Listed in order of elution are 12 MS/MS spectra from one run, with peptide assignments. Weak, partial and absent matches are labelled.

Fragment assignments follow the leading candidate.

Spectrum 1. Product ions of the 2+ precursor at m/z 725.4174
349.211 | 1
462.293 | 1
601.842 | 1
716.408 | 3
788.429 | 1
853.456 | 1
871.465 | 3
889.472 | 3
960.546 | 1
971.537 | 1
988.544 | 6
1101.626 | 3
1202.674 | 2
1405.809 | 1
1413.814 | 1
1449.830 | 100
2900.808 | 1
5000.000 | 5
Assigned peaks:
- y3+ +TTK, 349.211
- y4+ +I, 462.293
- b7+, 788.429
- b8+ +T, 889.472
- b9+ +V, 988.544
- b10+ +I, 1101.626
- b11+ +T, 1202.674
- b11++, 601.842
- b8-H2O+, 871.465
- a9+, 960.546
- p-H2O++, 716.408
- p+, 1449.830
What it could be:
#1 RLQSTTTTVITTK (fairly confident, 90%)

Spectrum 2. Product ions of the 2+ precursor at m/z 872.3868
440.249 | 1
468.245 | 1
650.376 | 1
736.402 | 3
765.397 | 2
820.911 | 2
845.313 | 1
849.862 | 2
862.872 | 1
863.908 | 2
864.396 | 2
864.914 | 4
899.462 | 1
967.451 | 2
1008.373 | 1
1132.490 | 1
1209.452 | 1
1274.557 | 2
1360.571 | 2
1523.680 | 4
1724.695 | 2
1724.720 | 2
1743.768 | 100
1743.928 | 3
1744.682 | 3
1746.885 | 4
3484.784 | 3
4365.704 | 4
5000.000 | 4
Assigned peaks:
- y6+, 736.402
- y7+ +Y, 899.462
- y12+, 1523.680
- b7+, 845.313
- b8+ +Y, 1008.373
- b10+ +SN, 1209.452
- p+, 1743.768
What it could be:
#1 GYENEDHYSNIQFK (fairly confident, 90%)

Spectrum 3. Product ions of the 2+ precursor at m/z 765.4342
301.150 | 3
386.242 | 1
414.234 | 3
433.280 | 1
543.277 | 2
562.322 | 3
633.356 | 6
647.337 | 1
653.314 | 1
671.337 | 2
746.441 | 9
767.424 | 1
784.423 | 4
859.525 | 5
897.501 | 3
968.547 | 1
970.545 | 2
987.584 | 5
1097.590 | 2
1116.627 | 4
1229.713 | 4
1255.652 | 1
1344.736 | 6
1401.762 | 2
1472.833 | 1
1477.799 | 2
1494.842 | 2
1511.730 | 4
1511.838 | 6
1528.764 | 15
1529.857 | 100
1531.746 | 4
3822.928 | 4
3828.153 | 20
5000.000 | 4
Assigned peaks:
- y4+, 433.280
- y5+ +E, 562.322
- y6+ +A, 633.356
- y7+ +I, 746.441
- y8+ +I, 859.525
- y9+ +Q, 987.584
- y10+ +E, 1116.627
- y11+ +L, 1229.713
- y12+ +D, 1344.736
- y13+ +K, 1472.833
- b3+ +GKD, 301.150
- b4+ +L, 414.234
- b5+ +E, 543.277
- b6+ +Q, 671.337
- b7+ +I, 784.423
- b8+ +I, 897.501
- b9+ +A, 968.547
- b10+ +E, 1097.590
- b12+ +GT, 1255.652
- a4+, 386.242
- p+, 1529.857
What it could be:
#1 GKDLEQIIAEGTKK (tentative, 50%)
#2 GKDIEQIIAEGTKK (tentative, 50%)

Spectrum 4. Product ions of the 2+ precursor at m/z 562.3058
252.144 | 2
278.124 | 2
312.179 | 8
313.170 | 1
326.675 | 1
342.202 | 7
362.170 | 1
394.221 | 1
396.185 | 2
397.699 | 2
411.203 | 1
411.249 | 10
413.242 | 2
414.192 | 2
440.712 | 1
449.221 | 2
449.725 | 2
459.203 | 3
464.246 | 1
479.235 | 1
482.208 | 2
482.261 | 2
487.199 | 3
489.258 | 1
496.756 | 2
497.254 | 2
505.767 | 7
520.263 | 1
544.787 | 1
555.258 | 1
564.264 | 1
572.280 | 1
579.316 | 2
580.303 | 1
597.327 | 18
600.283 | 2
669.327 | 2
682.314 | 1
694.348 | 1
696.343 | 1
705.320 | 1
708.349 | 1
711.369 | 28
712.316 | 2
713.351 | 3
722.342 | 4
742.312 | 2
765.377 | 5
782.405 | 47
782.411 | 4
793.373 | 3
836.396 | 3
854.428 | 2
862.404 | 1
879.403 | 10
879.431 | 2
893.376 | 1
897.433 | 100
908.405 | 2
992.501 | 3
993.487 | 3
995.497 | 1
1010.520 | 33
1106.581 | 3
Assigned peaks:
- y2+ +HR, 312.179
- y3+ +V, 411.249
- y4+ +W, 597.327
- y5+ +N, 711.369
- y6+ +A, 782.405
- y7+ +D, 897.433
- y7++, 449.221
- y8+ +L, 1010.520
- y8++, 505.767
- b3+ +ILD, 342.202
- b4+ +A, 413.242
- b6+ +NW, 713.351
- y3-NH3+, 394.221
- y4-H2O+, 579.316
- y4-NH3+, 580.303
- y5-NH3+, 694.348
- y6-NH3+, 765.377
- y7-H2O+, 879.431
- y7-NH3++, 440.712
- y8-H2O+, 992.501
- y8-NH3+, 993.487
- y8-H2O++, 496.756
- y8-NH3++, 497.254
- b6-NH3+, 696.343
What it could be:
#1 ILDANWVHR (confident, 99%)

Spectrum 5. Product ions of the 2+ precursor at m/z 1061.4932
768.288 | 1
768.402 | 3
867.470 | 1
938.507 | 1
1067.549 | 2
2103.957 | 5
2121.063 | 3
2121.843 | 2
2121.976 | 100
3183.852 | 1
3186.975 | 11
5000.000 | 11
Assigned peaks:
- y6+, 768.402
- y7+ +V, 867.470
- y8+ +A, 938.507
- y9+ +E, 1067.549
- b6+, 768.288
- p+, 2121.976
What it could be:
#1 C[Carbamidomethyl]LSEYDSTVEAVHEDVIR (fairly confident, 90%)

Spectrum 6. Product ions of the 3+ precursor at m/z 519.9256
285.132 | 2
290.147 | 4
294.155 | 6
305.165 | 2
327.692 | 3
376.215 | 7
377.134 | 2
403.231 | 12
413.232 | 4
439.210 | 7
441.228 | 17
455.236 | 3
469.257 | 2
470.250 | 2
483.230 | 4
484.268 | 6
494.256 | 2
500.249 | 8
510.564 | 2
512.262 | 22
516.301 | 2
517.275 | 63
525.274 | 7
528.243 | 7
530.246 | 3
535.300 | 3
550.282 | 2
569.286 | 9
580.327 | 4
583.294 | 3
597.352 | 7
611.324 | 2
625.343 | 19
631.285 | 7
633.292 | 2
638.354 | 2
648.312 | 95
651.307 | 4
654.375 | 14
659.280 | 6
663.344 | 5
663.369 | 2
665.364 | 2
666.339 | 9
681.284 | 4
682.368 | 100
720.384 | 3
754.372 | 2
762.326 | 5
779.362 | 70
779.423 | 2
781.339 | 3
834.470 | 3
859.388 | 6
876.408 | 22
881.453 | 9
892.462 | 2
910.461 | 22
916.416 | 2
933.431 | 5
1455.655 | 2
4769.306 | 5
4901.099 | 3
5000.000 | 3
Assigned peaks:
- y2+ +DR, 290.147
- y3+ +I, 403.231
- y4+ +N, 517.275
- y5+ +M, 648.312
- y6+ +M, 779.362
- y7+ +P, 876.408
- y8+ +G, 933.431
- b3+ +GVH, 294.155
- b4+ +F, 441.228
- b5+ +A, 512.262
- b6+ +L, 625.343
- b7+ +G, 682.368
- b8+ +P, 779.423
- b9+ +M, 910.461
- y4-NH3+, 500.249
- y5-NH3+, 631.285
- y6-NH3+, 762.326
- y7-NH3+, 859.388
- b5-H2O+, 494.256
- a4+, 413.232
- a5+, 484.268
- a6+, 597.352
- a7+, 654.375
- internal-MMN, 377.134
- internal-HFAL, 469.257
What it could be:
#1 GVHFALGPMMNIDR (confident, 99%)

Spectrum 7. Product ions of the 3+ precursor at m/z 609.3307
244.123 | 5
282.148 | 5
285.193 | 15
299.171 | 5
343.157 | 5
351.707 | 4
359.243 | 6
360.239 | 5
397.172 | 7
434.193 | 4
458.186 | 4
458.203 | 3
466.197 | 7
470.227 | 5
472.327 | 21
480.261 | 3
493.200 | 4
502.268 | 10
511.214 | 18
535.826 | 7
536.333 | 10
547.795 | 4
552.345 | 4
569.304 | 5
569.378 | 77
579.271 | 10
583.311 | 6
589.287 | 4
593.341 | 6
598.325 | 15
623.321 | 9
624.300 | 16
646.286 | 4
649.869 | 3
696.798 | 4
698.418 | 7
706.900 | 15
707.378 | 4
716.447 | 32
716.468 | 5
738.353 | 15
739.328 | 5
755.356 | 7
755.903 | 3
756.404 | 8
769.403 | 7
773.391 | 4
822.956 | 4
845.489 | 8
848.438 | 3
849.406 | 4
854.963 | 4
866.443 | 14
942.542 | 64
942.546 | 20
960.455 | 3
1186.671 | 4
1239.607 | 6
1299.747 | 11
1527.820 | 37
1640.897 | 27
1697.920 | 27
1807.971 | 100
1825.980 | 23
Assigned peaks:
- y3+ +AIR, 359.243
- y4+ +L, 472.327
- y5+ +P, 569.378
- y5++, 285.193
- y6+ +F, 716.447
- y7+ +E, 845.489
- y8+ +P, 942.542
- y9++ +K, 535.826
- y10++ +D, 593.341
- y11++ +L, 649.869
- y12++ +N, 706.900
- y13+ +D, 1527.820
- y14+ +L, 1640.897
- y15+ +G, 1697.920
- b3+ +QGL, 299.171
- y5-NH3+, 552.345
- y13-NH3++, 755.903
- b3-NH3+, 282.148
- b4-NH3+, 397.172
- b5-NH3+, 511.214
- b6-H2O+, 623.321
- b6-NH3+, 624.300
- b7-H2O+, 738.353
- b7-NH3+, 739.328
- b8-H2O+, 866.443
- b11-H2O+, 1239.607
- p+, 1825.980
- internal-DNLD, 458.186
- internal-DKPE, 470.227
- internal-KPEF, 502.268
What it could be:
#1 QGLDNLDKPEFPLAIR (confident, 99%)

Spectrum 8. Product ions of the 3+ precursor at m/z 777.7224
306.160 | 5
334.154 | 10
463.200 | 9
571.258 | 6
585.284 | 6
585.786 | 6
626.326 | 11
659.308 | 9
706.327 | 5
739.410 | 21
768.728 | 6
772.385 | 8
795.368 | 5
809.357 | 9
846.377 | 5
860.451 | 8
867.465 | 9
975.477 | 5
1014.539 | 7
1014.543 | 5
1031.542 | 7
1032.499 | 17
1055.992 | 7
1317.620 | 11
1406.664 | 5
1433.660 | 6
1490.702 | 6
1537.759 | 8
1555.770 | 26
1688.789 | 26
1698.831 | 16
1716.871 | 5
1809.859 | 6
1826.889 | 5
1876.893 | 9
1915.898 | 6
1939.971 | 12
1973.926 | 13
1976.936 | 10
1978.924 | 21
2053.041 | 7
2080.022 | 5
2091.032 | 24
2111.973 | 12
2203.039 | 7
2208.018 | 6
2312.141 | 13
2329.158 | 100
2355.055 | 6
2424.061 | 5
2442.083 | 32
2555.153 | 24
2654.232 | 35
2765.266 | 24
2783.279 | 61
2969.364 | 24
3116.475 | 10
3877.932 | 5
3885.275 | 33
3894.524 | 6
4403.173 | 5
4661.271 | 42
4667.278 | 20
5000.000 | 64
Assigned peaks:
- y5+, 626.326
- y6+ +L, 739.410
- y7+ +Q, 867.465
- y8+ +F, 1014.539
- y14+, 1698.831
- y15+ +Q, 1826.889
- y16+ +L, 1939.971
- y17+ +L, 2053.041
- b11+, 1317.620
- b11++, 659.308
- y13-H2O++, 772.385
- y15-NH3+, 1809.859
- b14-NH3+, 1688.789
What it could be:
#1 YDLLQHTTMVDFQLDIHNK (fairly confident, 90%)
Probably co-isolated: LQITC[Carbamidomethyl]VVEDDKVGTDLLEER (3+, m/z 778.06): y9+ 1031.542, y15+ 1716.871, y16+ 1876.893, y18+ 2091.032

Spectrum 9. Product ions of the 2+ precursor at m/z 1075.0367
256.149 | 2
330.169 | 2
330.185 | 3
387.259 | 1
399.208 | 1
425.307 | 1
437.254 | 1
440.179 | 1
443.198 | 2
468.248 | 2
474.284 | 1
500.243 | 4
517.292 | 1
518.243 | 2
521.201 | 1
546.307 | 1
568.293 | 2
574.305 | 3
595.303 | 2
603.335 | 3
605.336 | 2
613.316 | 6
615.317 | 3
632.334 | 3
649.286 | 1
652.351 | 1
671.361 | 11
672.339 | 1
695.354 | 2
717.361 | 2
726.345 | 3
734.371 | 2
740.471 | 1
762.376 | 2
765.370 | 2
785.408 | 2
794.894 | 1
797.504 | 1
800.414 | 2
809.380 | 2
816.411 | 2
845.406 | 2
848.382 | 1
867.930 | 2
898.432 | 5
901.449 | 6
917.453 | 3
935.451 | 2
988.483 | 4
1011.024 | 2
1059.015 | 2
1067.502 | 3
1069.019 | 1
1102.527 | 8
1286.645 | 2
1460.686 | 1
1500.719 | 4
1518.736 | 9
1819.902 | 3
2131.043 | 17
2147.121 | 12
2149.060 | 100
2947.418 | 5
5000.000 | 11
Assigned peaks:
- y3+ +YVR, 437.254
- y4+ +H, 574.305
- y5+ +P, 671.361
- y6+ +E, 800.414
- y7+ +T, 901.449
- y8+ +S, 988.483
- y9+ +N, 1102.527
- y11+ +AL, 1286.645
- y13+ +MT, 1518.736
- y14++ +L, 816.411
- y16+ +TS, 1819.902
- b3+ +ESL, 330.169
- b5+ +TS, 518.243
- b7+ +LM, 762.376
- y13-H2O+, 1500.719
- b5-H2O+, 500.243
- b6-H2O+, 613.316
- b8-H2O+, 845.406
- b14-H2O+, 1460.686
- a7+, 734.371
- p+, 2149.060
What it could be:
#1 ESLTSLMTALNSTEPHYVR (confident, 99%)

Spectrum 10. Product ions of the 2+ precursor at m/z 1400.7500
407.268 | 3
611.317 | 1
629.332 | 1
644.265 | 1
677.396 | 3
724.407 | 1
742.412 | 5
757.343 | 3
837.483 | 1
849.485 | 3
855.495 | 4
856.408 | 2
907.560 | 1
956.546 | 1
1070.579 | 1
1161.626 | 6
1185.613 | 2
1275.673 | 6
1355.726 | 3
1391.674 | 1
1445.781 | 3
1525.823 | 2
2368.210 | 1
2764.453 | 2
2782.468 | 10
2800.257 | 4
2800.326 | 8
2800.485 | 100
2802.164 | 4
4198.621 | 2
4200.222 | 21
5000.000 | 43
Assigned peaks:
- y3+ +FLK, 407.268
- y6+ +GNV, 677.396
- y8+ +TA, 849.485
- y11+ +PSQ, 1161.626
- y12+ +N, 1275.673
- y14+ +GI, 1445.781
- b7+, 629.332
- b8+ +I, 742.412
- b9+ +I, 855.495
- b10+ +T, 956.546
- b11+ +N, 1070.579
- b12+ +D, 1185.613
- b14+ +GI, 1355.726
- b16+ +GI, 1525.823
- b7-H2O+, 611.317
- b8-H2O+, 724.407
- b9-H2O+, 837.483
- p+, 2800.485
What it could be:
#1 VQAATSAIITNDGIGINPSQTAGNVFLK (fairly confident, 90%)

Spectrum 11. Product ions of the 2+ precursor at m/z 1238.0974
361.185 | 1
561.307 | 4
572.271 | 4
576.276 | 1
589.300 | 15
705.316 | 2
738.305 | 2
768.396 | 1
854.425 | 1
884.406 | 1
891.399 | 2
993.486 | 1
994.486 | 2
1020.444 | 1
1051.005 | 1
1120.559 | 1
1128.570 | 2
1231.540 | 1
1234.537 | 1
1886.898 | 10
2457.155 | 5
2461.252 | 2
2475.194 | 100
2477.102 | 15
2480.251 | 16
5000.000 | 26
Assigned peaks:
- y3+ +GER, 361.185
- y5+ +TN, 576.276
- y6+ +E, 705.316
- y7+ +W, 891.399
- y8+ +E, 1020.444
- y10+ +DV, 1234.537
- y16+, 1886.898
- y17++ +V, 993.486
- b5+, 589.300
- b10+, 1128.570
- b5-NH3+, 572.271
- a5+, 561.307
- p+, 2475.194
What it could be:
#1 FDLNVPNTNIIDVEWETNGER (fairly confident, 90%)

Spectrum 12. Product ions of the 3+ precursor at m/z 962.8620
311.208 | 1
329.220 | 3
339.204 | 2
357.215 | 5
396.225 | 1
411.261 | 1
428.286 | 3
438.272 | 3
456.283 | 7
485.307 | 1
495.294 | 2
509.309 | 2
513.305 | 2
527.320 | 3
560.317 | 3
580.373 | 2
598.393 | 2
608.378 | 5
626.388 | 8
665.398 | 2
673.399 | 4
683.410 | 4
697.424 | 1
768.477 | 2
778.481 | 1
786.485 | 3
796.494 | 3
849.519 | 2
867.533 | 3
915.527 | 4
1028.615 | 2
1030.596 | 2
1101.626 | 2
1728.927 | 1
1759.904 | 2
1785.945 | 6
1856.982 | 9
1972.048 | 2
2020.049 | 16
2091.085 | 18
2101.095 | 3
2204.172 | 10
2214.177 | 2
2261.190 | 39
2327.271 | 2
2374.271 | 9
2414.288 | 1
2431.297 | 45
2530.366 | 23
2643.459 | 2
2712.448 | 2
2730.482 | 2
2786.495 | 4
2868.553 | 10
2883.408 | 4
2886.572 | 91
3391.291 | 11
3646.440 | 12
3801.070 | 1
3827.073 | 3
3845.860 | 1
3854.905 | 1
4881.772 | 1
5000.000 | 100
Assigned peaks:
- y5+, 560.317
- y6+ +I, 673.399
- y7+ +L, 786.485
- y8+ +E, 915.527
- y9+ +I, 1028.615
- y15+, 1728.927
- y16+ +G, 1785.945
- y17+ +A, 1856.982
- y18+ +Y, 2020.049
- y19+ +A, 2091.085
- y20+ +L, 2204.172
- y21+ +G, 2261.190
- y22+ +L, 2374.271
- y23+ +G, 2431.297
- y24+ +V, 2530.366
- y25+ +I, 2643.459
- y26+ +S, 2730.482
- b4+, 357.215
- b5+ +V, 456.283
- b6+ +G, 513.305
- b7+ +L, 626.388
- b8+ +G, 683.410
- b9+ +L, 796.494
- b10+ +A, 867.533
- b11+ +Y, 1030.596
- b12+ +A, 1101.626
- b18+, 1759.904
- b20+ +VI, 1972.048
- b21+ +E, 2101.095
- b22+ +L, 2214.177
- b23+ +I, 2327.271
- b24+ +S, 2414.288
- b27+ +NAL, 2712.448
- y7-H2O+, 768.477
- b4-H2O+, 339.204
- b5-H2O+, 438.272
- b6-H2O+, 495.294
- b7-H2O+, 608.378
- b8-H2O+, 665.398
- b9-H2O+, 778.481
- b10-H2O+, 849.519
- a4+, 329.220
- a5+, 428.286
- a6+, 485.307
- a7+, 598.393
- p+, 2886.572
What it could be:
#1 VGSIVGLGLAYAGTNRDDVIELISNALR (confident, 99%)

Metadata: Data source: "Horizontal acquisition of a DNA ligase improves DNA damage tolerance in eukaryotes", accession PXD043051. The sample is from Adineta vaga. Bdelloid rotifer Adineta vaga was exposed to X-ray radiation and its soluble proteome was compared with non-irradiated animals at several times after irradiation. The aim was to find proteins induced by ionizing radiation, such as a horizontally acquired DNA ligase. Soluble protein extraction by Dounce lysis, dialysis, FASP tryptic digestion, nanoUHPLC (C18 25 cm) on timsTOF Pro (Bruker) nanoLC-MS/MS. The digest was prepared with trypsin. Mass spectrometer: timsTOF Pro.